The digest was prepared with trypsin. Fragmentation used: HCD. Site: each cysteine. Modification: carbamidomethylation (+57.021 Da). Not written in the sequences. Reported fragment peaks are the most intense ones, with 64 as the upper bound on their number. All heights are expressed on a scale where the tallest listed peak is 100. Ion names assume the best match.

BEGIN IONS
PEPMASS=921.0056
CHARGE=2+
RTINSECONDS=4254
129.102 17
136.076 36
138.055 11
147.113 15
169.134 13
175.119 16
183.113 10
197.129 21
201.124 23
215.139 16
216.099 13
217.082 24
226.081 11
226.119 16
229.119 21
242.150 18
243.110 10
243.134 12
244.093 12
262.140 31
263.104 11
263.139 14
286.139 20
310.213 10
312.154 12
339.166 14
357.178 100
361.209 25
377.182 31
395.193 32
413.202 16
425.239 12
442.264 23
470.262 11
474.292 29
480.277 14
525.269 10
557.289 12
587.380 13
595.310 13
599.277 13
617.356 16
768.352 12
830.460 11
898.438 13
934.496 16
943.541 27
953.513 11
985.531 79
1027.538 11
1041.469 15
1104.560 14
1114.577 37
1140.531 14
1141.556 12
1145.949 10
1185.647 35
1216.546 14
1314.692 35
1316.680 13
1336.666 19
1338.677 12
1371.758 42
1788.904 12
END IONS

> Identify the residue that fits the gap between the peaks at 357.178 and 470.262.
The observed gap, 113.084, agrees with the residue mass of leucine or isoleucine (L/I), 113.084.

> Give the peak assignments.
147.11 -> y1 +K; 262.14 -> y2 +D; 361.21 -> y3 +V; 474.29 -> y4 +I; 587.38 -> y5 +I; 830.46 -> y7 +NE; 943.54 -> y8 +L; 1185.65 -> y10 +NQ; 1371.76 -> y12 +SV; 242.15 -> b3 +AGL; 357.18 -> b4 +D; 470.26 -> b5 +I; 557.29 -> b6 +S; 129.10 -> y1-H2O; 339.17 -> b4-H2O; 442.26 -> a5; 286.14 -> int(GLD)

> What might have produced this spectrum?
AGLDISVNQLNEIIVDK (high)